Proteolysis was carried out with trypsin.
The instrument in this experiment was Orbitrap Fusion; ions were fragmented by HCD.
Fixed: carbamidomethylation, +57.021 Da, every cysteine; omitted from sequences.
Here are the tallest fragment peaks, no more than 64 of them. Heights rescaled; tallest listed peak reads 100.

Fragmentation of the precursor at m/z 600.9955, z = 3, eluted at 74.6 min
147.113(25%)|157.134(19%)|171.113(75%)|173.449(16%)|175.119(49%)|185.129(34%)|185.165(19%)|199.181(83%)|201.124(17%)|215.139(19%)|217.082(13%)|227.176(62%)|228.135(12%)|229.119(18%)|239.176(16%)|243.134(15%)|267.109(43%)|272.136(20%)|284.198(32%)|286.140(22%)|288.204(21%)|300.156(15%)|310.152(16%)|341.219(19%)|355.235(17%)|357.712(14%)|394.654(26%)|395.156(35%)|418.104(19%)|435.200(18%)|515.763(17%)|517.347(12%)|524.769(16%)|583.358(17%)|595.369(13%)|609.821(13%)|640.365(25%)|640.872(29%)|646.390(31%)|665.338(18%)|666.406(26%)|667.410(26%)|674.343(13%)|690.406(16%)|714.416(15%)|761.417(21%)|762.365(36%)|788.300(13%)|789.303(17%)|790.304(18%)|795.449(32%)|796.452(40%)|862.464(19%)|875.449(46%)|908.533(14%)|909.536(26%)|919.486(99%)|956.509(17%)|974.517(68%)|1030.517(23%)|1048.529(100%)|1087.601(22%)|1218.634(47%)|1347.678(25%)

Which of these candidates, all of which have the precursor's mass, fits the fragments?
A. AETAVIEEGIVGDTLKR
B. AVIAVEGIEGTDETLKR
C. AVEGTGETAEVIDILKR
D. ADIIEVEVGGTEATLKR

B, sequence AVIAVEGIEGTDETLKR.

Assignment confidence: firm
Peak annotations:
b2: 171.11
y1: 175.12
b3: 284.20
int. VEG: 286.14
int. AVE: 300.16
b4: 355.24
y9-H2O 2+: 515.76
y4: 517.35
y9 2+: 524.77
y11 2+: 609.82
b7: 640.37
y5: 646.39
y12-H2O 2+: 665.34
y12 2+: 674.34
y6: 761.42
y7: 862.46
y8: 919.49
y9-H2O: 1030.52
y9: 1048.53
y11: 1218.63
y12: 1347.68